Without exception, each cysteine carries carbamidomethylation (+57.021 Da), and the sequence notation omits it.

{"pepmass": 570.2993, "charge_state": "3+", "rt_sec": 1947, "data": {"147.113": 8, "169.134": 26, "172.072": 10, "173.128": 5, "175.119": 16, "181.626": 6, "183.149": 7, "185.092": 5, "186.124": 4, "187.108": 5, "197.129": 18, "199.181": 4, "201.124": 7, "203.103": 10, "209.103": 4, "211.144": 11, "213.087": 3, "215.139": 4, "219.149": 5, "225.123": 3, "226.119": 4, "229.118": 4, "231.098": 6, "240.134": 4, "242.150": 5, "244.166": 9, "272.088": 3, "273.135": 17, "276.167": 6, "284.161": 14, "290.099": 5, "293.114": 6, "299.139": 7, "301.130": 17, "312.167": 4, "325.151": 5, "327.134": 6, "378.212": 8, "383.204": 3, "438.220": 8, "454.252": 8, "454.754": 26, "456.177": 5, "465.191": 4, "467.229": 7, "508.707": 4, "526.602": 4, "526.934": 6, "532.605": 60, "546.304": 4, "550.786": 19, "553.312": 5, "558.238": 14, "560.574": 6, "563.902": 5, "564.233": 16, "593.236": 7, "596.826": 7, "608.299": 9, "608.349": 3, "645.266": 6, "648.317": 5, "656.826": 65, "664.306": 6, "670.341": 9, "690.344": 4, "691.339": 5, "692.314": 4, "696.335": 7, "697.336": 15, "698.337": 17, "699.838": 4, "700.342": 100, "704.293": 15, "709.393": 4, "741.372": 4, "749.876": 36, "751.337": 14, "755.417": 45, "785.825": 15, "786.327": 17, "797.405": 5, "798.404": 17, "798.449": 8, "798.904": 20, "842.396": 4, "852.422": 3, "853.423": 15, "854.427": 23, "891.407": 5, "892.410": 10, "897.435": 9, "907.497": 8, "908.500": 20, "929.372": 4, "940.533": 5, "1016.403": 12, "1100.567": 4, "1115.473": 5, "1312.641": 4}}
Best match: IPVSPDCGKPQQLNR
Probability: 0.99
Mods: only the fixed ones
Monoisotopic mass: 1707.8726 Da
Share of listed intensity explained: 43%
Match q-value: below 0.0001
Observed mass: 1707.876 Da
Residues whose order the peaks leave open: G8-K9, P10-N14
Matched peaks: 175.119 -> y1, 183.149 -> a2, 211.144 -> b2, 284.161 -> int(PVS), 378.212 -> y6++, 467.229 -> y12+++, 532.605 -> y14+++, 550.786 -> y9++, 558.238 -> int(PDCGK), 608.299 -> y10++, 648.317 -> y11-NH3++, 656.826 -> y11++, 691.339 -> y12-H2O++, 700.342 -> y12++, 749.876 -> y13++, 755.417 -> y6, 798.404 -> y14++, 798.904 -> y14++ isotope, 940.533 -> y8, 1100.567 -> y9, 1312.641 -> y11

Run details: In terms of species, the sample is from Cricetulus griseus. Sample details: strain: CHO-K1GS (non-antibody producing); material: cell pellet; medium: CD FortiCHO with 4 mM L-glutamine; treatment: cycloheximide before harvest; dose: 100 µg/ml for 5 min; time: 96 h (exponential phase). Cleaved with trypsin. Acquired on Orbitrap Eclipse with HCD.